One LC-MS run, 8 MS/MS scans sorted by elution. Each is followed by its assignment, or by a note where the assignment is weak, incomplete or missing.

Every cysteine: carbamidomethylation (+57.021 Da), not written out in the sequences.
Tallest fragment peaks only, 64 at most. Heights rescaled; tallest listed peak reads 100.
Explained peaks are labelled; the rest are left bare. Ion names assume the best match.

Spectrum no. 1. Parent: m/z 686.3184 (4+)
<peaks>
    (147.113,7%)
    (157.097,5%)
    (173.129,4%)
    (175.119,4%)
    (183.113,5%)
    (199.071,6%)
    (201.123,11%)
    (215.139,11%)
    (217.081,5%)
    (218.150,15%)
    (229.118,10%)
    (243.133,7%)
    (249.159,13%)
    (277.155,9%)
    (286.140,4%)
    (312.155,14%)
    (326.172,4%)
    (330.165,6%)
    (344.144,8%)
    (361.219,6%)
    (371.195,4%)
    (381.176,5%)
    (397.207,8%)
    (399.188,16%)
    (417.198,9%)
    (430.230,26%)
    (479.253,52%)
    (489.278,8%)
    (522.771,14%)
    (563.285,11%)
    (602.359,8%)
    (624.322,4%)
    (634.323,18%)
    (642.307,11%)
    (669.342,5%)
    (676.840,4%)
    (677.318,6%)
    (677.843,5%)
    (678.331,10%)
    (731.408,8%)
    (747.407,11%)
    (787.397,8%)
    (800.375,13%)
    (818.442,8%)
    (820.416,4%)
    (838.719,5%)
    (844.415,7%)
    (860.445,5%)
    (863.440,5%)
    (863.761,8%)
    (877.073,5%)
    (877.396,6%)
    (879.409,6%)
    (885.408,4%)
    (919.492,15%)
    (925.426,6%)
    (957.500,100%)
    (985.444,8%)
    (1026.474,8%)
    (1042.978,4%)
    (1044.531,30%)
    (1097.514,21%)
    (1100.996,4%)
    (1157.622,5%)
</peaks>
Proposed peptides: unidentified

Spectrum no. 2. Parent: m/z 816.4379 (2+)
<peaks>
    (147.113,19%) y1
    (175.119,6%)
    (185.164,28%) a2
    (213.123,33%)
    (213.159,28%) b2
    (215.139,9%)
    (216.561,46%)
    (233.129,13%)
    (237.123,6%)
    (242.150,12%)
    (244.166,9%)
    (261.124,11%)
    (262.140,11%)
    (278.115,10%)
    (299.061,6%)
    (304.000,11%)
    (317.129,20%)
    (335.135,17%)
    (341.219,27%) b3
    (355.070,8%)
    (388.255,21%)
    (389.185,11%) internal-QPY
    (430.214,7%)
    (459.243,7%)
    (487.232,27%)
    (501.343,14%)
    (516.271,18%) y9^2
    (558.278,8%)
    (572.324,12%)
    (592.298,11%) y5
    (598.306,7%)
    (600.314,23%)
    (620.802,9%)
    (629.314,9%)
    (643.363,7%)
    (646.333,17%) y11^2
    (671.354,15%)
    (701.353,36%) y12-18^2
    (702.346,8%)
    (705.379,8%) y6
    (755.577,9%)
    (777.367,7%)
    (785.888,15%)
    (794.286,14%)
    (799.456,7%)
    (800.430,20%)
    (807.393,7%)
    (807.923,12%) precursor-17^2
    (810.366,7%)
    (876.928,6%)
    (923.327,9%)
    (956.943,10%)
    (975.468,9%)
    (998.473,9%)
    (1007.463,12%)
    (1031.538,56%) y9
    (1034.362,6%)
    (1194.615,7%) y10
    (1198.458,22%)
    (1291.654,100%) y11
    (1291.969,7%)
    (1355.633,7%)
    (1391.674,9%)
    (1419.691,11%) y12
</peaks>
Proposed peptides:
- VLQPYPTQITQSEK | 99%

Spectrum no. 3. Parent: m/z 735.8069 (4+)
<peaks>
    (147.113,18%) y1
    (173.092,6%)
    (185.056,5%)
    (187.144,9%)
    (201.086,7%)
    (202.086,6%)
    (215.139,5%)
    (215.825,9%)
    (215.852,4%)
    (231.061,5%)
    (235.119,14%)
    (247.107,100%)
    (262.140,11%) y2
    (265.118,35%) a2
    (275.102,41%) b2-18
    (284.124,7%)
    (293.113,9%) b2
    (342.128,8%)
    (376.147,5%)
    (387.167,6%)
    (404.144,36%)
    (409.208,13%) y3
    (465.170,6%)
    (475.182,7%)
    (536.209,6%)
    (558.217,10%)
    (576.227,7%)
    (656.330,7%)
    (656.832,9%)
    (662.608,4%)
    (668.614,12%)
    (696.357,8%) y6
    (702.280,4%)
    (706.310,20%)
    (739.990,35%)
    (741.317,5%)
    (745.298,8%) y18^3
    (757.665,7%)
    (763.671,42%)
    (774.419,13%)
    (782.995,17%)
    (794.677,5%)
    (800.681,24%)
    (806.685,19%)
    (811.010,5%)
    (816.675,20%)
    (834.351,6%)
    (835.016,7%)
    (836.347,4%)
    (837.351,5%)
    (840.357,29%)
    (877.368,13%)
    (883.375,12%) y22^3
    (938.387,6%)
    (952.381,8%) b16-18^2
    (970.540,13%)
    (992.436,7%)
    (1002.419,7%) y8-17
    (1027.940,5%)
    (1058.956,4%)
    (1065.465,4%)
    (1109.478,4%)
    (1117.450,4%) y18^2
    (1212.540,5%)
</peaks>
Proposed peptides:
- YEATLEECCAKDDQHACYSTVFDK | 80%
- other | 20%

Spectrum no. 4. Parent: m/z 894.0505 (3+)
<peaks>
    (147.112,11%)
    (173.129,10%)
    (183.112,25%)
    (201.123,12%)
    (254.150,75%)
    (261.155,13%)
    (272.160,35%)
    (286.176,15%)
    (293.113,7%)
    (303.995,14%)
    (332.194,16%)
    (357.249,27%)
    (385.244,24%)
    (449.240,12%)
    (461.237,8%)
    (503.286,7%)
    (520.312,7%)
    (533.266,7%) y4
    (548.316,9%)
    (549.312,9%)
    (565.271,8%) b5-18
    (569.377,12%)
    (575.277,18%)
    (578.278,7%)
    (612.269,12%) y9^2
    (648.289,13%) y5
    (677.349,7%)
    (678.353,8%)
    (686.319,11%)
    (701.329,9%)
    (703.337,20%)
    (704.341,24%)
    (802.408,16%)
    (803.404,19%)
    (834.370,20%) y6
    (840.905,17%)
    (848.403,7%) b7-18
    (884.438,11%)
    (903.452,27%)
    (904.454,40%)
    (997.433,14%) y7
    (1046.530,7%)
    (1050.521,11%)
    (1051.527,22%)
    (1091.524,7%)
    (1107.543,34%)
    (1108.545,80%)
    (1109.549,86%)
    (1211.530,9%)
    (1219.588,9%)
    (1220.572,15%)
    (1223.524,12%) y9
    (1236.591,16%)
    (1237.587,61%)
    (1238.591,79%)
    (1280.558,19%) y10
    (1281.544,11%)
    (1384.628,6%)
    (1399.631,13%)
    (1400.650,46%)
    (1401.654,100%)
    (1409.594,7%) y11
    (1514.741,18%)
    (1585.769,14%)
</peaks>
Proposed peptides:
- EEPRAPWM(+15.99)EQEGPEYWDEQTR with an M+1 precursor | 70%
- EEPRAPWM(+15.99)EQ(+0.98)EGPEYWDEQTR | 20%
The 1 Da shift has two readings: isotope or deamidation.

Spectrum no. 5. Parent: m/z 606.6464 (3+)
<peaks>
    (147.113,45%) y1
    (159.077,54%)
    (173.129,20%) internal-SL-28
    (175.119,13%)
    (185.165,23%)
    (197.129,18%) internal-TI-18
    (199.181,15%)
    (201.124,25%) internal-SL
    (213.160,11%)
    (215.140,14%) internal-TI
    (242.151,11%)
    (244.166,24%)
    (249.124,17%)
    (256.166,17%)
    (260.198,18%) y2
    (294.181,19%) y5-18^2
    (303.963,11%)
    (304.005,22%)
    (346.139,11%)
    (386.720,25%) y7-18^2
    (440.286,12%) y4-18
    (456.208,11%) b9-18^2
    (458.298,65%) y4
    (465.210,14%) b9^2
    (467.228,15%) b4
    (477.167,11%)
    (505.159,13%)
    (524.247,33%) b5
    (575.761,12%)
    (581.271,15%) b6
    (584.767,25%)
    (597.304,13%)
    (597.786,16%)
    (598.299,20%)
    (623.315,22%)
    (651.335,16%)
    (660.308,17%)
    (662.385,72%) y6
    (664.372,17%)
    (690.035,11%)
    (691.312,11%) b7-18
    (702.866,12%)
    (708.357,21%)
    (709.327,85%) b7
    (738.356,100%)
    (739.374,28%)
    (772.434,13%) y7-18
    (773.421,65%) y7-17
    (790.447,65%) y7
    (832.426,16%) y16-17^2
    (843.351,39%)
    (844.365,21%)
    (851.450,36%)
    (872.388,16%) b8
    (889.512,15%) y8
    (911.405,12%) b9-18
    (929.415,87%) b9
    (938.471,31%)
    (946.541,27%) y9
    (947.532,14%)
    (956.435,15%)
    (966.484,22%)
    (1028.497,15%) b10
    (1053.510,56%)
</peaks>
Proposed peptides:
- HQ(+0.98)SLGGQYGVQGFPTIK | 95%

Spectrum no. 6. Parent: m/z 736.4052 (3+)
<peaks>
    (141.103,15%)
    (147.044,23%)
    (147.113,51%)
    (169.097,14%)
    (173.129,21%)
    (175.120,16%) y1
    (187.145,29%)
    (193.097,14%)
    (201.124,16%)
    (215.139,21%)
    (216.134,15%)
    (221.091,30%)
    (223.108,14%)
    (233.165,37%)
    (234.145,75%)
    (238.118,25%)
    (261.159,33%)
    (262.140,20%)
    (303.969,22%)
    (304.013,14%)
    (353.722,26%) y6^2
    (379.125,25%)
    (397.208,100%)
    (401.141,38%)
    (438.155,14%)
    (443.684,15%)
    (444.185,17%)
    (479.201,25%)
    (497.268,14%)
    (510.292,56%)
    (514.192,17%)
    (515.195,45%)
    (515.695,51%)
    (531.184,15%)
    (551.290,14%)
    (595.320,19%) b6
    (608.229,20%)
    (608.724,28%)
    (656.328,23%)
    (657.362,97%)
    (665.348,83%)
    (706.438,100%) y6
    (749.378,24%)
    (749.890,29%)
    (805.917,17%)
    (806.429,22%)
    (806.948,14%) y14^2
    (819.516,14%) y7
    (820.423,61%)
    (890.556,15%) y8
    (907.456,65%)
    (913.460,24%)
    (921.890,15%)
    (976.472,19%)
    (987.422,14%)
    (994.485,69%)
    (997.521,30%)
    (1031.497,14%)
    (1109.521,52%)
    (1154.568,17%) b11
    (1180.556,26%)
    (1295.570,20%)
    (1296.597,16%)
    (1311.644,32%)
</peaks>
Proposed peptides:
- GVTHTVPIYEGYALPHAILR | 90%

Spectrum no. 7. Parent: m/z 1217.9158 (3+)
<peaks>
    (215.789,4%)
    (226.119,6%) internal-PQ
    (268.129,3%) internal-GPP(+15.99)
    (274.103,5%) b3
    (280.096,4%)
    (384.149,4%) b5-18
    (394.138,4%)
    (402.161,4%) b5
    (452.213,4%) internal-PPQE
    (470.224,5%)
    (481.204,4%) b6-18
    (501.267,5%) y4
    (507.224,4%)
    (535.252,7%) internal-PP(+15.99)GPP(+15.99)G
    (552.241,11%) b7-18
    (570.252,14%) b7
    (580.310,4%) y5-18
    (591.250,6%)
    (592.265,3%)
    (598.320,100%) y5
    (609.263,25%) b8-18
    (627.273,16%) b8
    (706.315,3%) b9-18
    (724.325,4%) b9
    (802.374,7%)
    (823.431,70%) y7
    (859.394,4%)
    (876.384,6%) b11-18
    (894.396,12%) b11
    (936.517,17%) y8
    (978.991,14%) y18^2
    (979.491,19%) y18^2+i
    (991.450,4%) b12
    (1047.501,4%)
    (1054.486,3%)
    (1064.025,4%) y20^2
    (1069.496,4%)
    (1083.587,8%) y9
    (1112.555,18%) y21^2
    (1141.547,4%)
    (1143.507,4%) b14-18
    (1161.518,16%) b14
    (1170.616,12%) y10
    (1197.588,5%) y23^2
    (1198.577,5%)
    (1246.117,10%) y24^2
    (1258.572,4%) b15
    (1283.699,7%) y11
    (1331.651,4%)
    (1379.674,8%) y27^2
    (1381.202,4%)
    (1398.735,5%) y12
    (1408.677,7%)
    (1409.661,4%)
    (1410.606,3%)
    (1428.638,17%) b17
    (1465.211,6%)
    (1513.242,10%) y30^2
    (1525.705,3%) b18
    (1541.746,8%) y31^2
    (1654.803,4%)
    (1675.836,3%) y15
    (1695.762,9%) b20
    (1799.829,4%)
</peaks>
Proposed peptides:
- TGDAGPAGPP(+15.99)GPP(+15.99)GPP(+15.99)GPP(+15.99)GPPSGGYDLSFLPQPPQEK | 70%
- other | 30%

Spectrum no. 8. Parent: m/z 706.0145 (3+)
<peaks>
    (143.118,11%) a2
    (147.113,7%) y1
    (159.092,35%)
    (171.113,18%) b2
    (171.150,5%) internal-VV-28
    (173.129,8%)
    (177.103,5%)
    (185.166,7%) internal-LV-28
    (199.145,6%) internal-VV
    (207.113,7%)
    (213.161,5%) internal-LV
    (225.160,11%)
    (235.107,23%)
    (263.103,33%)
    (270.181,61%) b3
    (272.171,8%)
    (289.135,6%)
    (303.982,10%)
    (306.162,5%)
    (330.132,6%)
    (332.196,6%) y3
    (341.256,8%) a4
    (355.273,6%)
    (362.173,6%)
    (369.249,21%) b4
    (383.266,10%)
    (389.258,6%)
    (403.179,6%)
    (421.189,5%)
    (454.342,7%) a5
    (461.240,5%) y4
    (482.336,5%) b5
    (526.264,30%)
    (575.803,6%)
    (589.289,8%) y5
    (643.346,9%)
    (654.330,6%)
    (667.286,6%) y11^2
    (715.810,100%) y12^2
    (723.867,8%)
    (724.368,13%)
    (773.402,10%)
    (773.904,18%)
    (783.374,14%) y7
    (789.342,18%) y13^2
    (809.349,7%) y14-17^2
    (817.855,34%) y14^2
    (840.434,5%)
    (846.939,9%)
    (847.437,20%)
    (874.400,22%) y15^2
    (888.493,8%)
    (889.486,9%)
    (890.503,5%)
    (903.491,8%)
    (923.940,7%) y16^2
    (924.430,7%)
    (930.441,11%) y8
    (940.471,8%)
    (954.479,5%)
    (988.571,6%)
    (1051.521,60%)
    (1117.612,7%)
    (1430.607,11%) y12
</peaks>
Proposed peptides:
- GLVVLGFPCN(+0.98)QFGHQENAK | 75%
- GLVVLGFPCNQ(+0.98)FGHQENAK | 25%
Same sequence; the site is what is uncertain.

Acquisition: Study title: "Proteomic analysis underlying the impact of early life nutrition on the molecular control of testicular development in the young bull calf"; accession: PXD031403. The sample material stems from Bos taurus. Conditions of this sample: material: testes parenchyma. Cleaved with trypsin. For these measurements the instrument was Q Exactive and fragmentation was done by HCD.